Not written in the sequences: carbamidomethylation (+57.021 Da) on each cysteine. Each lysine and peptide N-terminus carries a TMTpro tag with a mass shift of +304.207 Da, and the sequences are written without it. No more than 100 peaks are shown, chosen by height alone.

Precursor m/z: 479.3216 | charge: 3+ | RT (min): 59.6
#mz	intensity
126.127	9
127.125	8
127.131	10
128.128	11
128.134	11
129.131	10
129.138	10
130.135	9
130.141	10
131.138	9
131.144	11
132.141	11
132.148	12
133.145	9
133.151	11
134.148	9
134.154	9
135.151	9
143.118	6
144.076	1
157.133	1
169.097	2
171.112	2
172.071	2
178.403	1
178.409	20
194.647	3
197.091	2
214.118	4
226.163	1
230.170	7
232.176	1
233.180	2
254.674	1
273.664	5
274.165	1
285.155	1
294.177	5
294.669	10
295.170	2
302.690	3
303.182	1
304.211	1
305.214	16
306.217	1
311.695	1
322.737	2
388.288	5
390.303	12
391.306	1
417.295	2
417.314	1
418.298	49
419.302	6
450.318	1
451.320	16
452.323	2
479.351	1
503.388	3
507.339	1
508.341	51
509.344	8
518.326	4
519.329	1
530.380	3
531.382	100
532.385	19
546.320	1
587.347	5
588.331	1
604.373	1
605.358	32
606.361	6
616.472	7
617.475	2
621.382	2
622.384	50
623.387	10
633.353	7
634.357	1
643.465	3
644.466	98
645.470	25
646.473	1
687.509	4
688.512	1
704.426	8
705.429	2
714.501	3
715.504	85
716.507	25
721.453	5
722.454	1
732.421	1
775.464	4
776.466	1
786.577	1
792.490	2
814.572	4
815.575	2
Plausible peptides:
1. ILLAVNGK: 99%
Calculated mass: 1434.9419 Da
Intensity explained: 88%
Backbone bonds with an ion: 7 of 7
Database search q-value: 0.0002
From protein: Membrane-associated progesterone receptor component 2 (PGRMC2, O15173)
Order not fixed by the main ion series: none
Peak assignments: 451.320: y1, 226.163: y1++, 508.341: y2, 254.674: y2++, 622.384: y3, 311.695: y3++, 721.453: y4, 792.490: y5, 418.298: b1, 531.382: b2, 644.466: b3, 715.504: b4, 814.572: b5, 604.373: y3-H2O, 605.358: y3-NH3, 303.182: y3-NH3++, 704.426: y4-NH3, 775.464: y5-NH3, 390.303: a1, 503.388: a2, 616.472: a3, 687.509: a4, 786.577: a5, 143.118: AV-CO internal, 144.076: NG-CO internal, 171.112: AV internal, 172.071: NG internal, 214.118: VN internal, 285.155: AVN internal, 305.214: whole tag, 126.127: reporter ion, 127.125: reporter ion, 127.131: reporter ion, 128.128: reporter ion, 128.134: reporter ion, 129.131: reporter ion, 129.138: reporter ion, 130.135: reporter ion, 130.141: reporter ion, 131.138: reporter ion, 131.144: reporter ion, 132.141: reporter ion, 132.148: reporter ion, 133.145: reporter ion, 133.151: reporter ion, 134.148: reporter ion, 134.154: reporter ion, 135.151: reporter ion, 306.217: whole tag 13C, 391.306: a1 13C, 419.302: b1 13C, 452.323: y1 13C, 509.344: y2 13C, 532.385: b2 13C, 606.361: y3-NH3 13C, 617.475: a3 13C, 623.387: y3 13C, 645.470: b3 13C, 646.473: b3 13C2, 688.512: a4 13C, 705.429: y4-NH3 13C, 716.507: b4 13C, 722.454: y4 13C, 776.466: y5-NH3 13C, 815.575: b5 13C

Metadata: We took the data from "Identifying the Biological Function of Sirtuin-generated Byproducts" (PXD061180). organism=Homo sapiens. Conditions of this sample: strain: HCT116; material: cell lysate; extract: soluble fraction after 48-58 °C heat gradient; multiplexed treatments: water control, O-acetyl-ADP-ribose, ADP-ribose, nicotinamide, NAD, AMP (1 mM each). Proteolytic enzyme: trypsin. Setup: Orbitrap Fusion Lumos, HCD.